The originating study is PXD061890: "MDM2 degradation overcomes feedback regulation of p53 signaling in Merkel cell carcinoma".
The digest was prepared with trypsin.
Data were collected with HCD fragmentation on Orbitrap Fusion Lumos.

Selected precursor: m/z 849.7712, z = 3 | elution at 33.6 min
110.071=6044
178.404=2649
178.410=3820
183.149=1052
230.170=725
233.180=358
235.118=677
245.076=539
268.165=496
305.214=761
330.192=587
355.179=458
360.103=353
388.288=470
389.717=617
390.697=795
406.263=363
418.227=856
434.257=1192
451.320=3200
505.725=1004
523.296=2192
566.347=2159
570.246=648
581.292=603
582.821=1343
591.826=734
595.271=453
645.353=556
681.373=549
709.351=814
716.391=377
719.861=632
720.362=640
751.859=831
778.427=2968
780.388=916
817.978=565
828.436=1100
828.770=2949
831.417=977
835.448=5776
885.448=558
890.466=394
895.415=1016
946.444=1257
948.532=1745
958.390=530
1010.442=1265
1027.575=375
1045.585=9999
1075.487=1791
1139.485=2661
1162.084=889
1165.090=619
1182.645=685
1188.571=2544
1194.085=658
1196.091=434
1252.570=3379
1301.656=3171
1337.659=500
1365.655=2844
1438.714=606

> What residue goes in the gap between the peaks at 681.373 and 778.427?
They sit 97.054 apart, and that matches proline (P) (residue mass 97.053).

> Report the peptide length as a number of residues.
The peptide has 17 residues.

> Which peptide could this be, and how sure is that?
[TMTpro]-EM[Oxidation]QADDELLHPLGPDDK[TMTpro] [confident]

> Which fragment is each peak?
{"imm(H)": 110.071, "int. HP": 235.118, "int. DE": 245.076, "int. PLG": 268.165, "tag ion": 305.214, "int. DDE": 360.103, "y4(2+)": 389.717, "a1": 406.263, "y5(2+)": 418.227, "b1": 434.257, "y1": 451.320, "y7(2+)": 523.296, "y2": 566.347, "b2": 581.292, "y8-18(2+)": 582.821, "y8(2+)": 591.826, "int. PLGPDD": 595.271, "b3-64": 645.353, "y3": 681.373, "b3": 709.351, "b4-64": 716.391, "b10(2+)": 751.859, "y4": 778.427, "b4": 780.388, "p-64(3+)": 828.436, "p-64(3+) iso1": 828.770, "b5-64": 831.417, "y5": 835.448, "b5": 895.415, "b6-64": 946.444, "y6": 948.532, "b6": 1010.442, "y7-18": 1027.575, "y7": 1045.585, "b7-64": 1075.487, "b7": 1139.485, "y8": 1182.645, "b8-64": 1188.571, "b8": 1252.570, "b9-64": 1301.656, "a9": 1337.659, "b9": 1365.655, "b10-64": 1438.714}

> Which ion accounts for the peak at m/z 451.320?
That peak, m/z 451.320, is y1: the last residue (K), charge 1+.

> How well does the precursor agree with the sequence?
The calculated value is m/z 849.7679, and the resulting error is +3.8 ppm.

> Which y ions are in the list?
y1, y2, y3, y4, y5, y6, y7 and y8.

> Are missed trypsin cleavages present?
The peptide contains none.